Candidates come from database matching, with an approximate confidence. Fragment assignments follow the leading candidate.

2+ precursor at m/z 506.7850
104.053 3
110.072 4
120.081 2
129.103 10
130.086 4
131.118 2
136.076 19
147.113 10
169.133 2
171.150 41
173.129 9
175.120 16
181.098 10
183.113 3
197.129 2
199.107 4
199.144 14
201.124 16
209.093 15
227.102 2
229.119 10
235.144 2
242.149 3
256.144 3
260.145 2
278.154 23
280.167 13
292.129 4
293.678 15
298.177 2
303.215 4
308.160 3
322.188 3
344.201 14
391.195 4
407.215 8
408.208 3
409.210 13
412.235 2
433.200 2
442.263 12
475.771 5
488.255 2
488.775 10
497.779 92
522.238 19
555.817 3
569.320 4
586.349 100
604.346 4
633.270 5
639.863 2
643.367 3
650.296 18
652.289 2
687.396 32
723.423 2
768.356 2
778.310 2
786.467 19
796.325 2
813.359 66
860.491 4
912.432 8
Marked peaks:
internal PV-CO: 169.133
internal VT-CO: 173.129
y1+: 175.120
internal VT-H2O: 183.113
internal PV: 197.129
a2+: 199.107
internal VT: 201.124
b2-H2O+: 209.093
b2+: 227.102
y4++: 293.678
a3+: 298.177
y2+: 303.215
b3-H2O+: 308.160
y5++: 344.201
b4-H2O+: 409.210
internal PWK: 412.235
y7++: 442.263
precursor-H2O++: 497.779
y4-NH3+: 569.320
y4+: 586.349
y5+: 687.396
y6+: 786.467
Top hit: EPVTPWKR (confident, 99%)
Chemical formula: C47H73N13O12; Calculated monoisotopic mass: 1011.5502 Da; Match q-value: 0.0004; From protein: Pyruvate flavodoxin/ferredoxin oxidoreductase, thiamine diP-binding domain protein (DVU_3349, Q725S5); Species: Nitratidesulfovibrio vulgaris
Apparently also in the isolation window: VVYQDMTR (2+, m/z 506.25): b2+ 199.144, y4+ 522.238, y5+ 650.296, y6+ 813.359, y7+ 912.432

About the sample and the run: The study's record names Nitratidesulfovibrio vulgaris str. Hildenborough and Methanococcus maripaludis S2. The sample: material: whole cells; medium: CCMA medium, anaerobic, 37 °C; time: stationary phase. The proteins were cleaved with trypsin. Instrument = Orbitrap Exploris 480; fragmentation = HCD.